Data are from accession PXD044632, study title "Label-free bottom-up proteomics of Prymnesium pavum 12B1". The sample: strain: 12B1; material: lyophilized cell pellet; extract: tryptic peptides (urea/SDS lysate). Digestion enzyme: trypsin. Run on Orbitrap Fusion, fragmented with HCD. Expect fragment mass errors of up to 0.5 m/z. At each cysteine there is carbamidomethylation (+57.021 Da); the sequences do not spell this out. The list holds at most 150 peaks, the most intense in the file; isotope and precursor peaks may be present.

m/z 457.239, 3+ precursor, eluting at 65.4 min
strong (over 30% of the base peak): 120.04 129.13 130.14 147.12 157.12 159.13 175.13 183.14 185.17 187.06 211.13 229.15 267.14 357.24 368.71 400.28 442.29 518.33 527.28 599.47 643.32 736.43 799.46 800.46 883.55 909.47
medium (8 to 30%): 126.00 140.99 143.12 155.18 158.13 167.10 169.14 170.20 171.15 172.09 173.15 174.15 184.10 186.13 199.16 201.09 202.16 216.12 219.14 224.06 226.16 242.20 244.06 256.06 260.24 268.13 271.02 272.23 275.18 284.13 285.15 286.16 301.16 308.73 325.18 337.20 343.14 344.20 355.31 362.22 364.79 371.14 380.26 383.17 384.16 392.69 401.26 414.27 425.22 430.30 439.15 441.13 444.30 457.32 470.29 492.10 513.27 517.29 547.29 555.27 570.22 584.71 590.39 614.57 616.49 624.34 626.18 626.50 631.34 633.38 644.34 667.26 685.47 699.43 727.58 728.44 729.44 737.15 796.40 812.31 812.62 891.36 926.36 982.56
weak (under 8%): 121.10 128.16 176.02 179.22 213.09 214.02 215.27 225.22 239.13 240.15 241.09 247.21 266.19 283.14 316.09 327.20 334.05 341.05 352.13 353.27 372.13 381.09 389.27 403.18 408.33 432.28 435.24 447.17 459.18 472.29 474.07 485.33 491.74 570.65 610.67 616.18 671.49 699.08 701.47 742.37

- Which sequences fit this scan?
  SNGEVFHELPIK (confidence 0.99)

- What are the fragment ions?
  y(1) (147.12), y(2) (260.24), y(3) (357.24), y(3)++ (179.22), y(4) (470.29), y(5) (599.47), y(6) (736.43), y(6)++ (368.71), y(7) (883.55), y(7)++ (442.29), y(8) (982.56), y(8)++ (491.74), b(2) (202.16), y(1)-H2O (129.13), y(2)-H2O (242.20), imm F (120.04)

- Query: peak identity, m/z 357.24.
  m/z 357.24 is labelled y(3), which refers to the last 3 residues (PIK), charge 1+.